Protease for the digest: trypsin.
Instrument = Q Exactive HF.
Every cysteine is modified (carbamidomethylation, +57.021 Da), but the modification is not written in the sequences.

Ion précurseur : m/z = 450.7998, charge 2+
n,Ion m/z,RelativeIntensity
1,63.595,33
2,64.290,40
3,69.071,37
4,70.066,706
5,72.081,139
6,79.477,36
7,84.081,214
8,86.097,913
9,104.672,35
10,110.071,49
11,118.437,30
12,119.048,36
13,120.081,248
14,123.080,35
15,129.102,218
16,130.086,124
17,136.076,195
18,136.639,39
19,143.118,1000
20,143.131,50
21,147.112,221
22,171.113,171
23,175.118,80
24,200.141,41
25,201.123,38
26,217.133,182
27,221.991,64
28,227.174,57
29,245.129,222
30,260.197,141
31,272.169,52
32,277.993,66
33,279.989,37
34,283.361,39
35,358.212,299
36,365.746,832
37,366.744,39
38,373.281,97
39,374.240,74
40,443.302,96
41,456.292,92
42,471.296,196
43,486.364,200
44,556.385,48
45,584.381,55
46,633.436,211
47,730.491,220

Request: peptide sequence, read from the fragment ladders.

The precursor is at m/z 450.7998, its charge is 2+, and its neutral mass is 899.585 Da.

From the C-terminus, the y series, with water plus one proton (19.018) as its origin:
y1 147.112: +128.094 = K
y2 260.197: +113.085 = L/I
y3 373.281: +113.084 = L/I
y4 486.364: +113.083 = L/I
y5 633.436: +147.072 = F
y6 730.491: +97.055 = P
Between the last y ion and the whole peptide (MH+): 170.10 = a gap that could be A + V, or G + L/I

The steps fix <gap 170.10>PFLLLK, where a mass stands for residues that they leave open. L stands for leucine or isoleucine, which have the same mass.

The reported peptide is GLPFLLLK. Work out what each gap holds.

The gap of 170.10 is GL, calculated 170.106.
Calculated mass 899.584 Da; observed 899.585 Da.

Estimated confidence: 0.99
Peaks accounted for: 147.112 [y1], 260.197 [y2], 373.281 [y3], 486.364 [y4], 633.436 [y5], 730.491 [y6], 365.746 [y6++], 171.113 [b2], 129.102 [y1-H2O], 130.086 [y1-NH3], 143.118 [a2], 217.133 [internal PF-CO], 227.174 [internal LL], 245.129 [internal PF], 358.212 [internal LPF], 471.296 [internal LPFL], 584.381 [internal PFLLL], 70.066 [imm P], 84.081 [imm K-NH3], 86.097 [imm L/I], 120.081 [imm F]